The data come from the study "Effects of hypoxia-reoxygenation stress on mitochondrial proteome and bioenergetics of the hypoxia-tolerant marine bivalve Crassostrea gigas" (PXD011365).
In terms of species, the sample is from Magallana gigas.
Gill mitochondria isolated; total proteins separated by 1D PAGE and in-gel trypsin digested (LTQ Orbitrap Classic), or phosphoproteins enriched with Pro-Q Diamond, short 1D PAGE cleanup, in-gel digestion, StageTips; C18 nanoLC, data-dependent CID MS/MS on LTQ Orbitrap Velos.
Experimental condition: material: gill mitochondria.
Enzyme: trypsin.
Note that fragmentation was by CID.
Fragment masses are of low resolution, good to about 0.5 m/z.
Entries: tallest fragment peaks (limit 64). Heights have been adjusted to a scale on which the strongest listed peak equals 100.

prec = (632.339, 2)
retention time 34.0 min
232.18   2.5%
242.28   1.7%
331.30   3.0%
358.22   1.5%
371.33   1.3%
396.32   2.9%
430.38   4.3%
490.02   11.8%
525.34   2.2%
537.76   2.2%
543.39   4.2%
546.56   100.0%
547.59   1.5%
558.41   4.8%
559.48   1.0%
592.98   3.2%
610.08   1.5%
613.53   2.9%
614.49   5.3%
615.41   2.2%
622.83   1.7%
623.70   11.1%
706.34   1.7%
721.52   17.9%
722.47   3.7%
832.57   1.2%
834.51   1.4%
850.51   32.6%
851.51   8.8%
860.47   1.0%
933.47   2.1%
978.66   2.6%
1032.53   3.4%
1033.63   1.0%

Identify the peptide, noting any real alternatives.
* GDLKEYQVVGR	near certain, 99%

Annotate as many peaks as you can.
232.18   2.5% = y2
242.28   1.7% = unassigned
331.30   3.0% = y3
358.22   1.5% = unassigned
371.33   1.3% = unassigned
396.32   2.9% = b4-H2O
430.38   4.3% = y4
490.02   11.8% = y8++
525.34   2.2% = b5-H2O
537.76   2.2% = unassigned
543.39   4.2% = b5
546.56   100.0% = y9++
547.59   1.5% = unassigned
558.41   4.8% = y5
559.48   1.0% = y5 iso1
592.98   3.2% = unassigned
610.08   1.5% = unassigned
613.53   2.9% = unassigned
614.49   5.3% = unassigned
615.41   2.2% = unassigned
622.83   1.7% = unassigned
623.70   11.1% = precursor-H2O++
706.34   1.7% = unassigned
721.52   17.9% = y6
722.47   3.7% = y6 iso1
832.57   1.2% = unassigned
834.51   1.4% = b7
850.51   32.6% = y7
851.51   8.8% = y7 iso1
860.47   1.0% = unassigned
933.47   2.1% = b8
978.66   2.6% = y8
1032.53   3.4% = b9
1033.63   1.0% = b9 iso1

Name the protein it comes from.
60S ribosomal protein L18a (CGI_10026412, K1RDM2), residues 5 to 15 (other genes whose proteins hold it: 1).